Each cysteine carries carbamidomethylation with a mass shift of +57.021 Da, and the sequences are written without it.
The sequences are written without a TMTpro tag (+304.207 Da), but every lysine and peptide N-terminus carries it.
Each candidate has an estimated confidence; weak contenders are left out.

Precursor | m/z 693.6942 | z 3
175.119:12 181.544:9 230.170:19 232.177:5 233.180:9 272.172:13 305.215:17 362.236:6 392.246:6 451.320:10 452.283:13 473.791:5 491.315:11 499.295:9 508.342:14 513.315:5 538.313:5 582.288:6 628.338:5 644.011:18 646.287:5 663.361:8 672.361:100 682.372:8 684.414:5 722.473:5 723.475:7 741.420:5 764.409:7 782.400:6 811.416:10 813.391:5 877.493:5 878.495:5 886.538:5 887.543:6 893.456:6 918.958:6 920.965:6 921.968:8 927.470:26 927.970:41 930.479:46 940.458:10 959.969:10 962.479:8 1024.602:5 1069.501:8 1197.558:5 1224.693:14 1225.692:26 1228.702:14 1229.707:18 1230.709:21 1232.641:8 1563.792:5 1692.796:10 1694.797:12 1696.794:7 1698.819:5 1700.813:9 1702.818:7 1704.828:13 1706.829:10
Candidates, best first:
1. FTEEEEQQM[Oxidation]KR: 90%
PTMs: oxidation on M9
Elemental formula: C76[13C]14H145N19[15N]4O30S
Monoisotopic mass: 2078.0600 Da
Bonds covered: 7 of 10
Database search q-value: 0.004
Protein: Proline dehydrogenase 1, mitochondrial (Prodh, Q9WU79)
Location: 347-357
Species: Mus musculus
Precursor neutral mass: 2078.061 Da
Order taken from the database: T2-E3, Q8-K10
Fragment ions: [(175.119, "y1"), (452.283, "b1"), (682.372, "b3"), (811.416, "b4"), (940.458, "b5"), (1069.501, "b6"), (1197.558, "b7"), (1563.792, "y10-CH4SO"), (672.361, "precursor-CH4SO 3+"), (305.215, "intact tag")]

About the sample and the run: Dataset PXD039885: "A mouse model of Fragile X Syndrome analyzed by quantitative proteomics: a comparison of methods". Species sampled: Mus musculus. Recorded for this sample: material: cerebellum; tmt mix: wild type and Fmr1 knockout. The digestion used trypsin. Tandem mass spectra were obtained on Orbitrap Eclipse by means of HCD fragmentation.